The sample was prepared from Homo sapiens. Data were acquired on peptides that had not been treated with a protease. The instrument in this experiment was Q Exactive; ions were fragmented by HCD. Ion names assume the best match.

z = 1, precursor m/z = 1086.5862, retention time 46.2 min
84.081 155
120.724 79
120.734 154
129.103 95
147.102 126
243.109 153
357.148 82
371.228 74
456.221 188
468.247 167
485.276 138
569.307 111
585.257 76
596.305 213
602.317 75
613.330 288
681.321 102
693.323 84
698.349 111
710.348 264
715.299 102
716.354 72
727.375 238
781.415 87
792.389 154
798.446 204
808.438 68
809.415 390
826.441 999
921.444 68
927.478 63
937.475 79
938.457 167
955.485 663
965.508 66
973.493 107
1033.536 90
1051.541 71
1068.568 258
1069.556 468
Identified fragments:
y5: 602.317
y6 +N: 716.354
b3 +KEI: 371.228
b4 +N: 485.276
b5 +Q: 613.330
b6 +N: 727.375
b7 +V: 826.441
b8 +E: 955.485
y6-H2O: 698.349
b4-NH3: 468.247
b5-NH3: 596.305
b6-NH3: 710.348
b7-H2O: 808.438
b7-NH3: 809.415
b8-H2O: 937.475
b8-NH3: 938.457
a7: 798.446
p-H2O: 1068.568
p-NH3: 1069.556
int NQ: 243.109
int NQNV: 456.221
immonium K-NH3: 84.081
Top candidate: KEINQNVEI
Certainty: 90%
Mods: none; Elemental formula: C46H79N13O17; Calculated mass: 1085.5717 Da; Share of listed intensity explained: 76%; Bond coverage: 6 of 8; Observed mass: 1085.579 Da